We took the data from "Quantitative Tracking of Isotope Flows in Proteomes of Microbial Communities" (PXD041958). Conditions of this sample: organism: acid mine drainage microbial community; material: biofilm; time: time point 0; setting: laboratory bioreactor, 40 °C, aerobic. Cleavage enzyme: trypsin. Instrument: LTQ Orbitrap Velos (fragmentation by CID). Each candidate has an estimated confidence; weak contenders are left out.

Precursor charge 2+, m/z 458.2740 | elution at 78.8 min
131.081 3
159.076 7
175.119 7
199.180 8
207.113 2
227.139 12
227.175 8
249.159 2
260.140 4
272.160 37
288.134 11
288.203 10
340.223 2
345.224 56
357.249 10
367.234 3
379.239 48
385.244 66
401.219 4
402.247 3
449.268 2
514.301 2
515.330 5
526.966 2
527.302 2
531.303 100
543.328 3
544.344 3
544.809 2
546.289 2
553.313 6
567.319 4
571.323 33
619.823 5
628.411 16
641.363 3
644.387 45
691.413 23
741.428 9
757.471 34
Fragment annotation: y1 (175.119), y2 (288.203), y3 (345.224), y4 (531.303), y5 (644.387), y6 (757.471), y6++ (379.239), b2 (159.076), b3 (272.160), b4 (385.244), b5 (571.323), b7 (741.428), b4-H2O (367.234), b5-H2O (553.313), a2 (131.081), a4 (357.249), a5 (543.328), precursor-H2O++ (449.268), int. LL-CO (199.180), int. LL (227.175)
Suggested sequence: SALLWGIR [high, 99%]
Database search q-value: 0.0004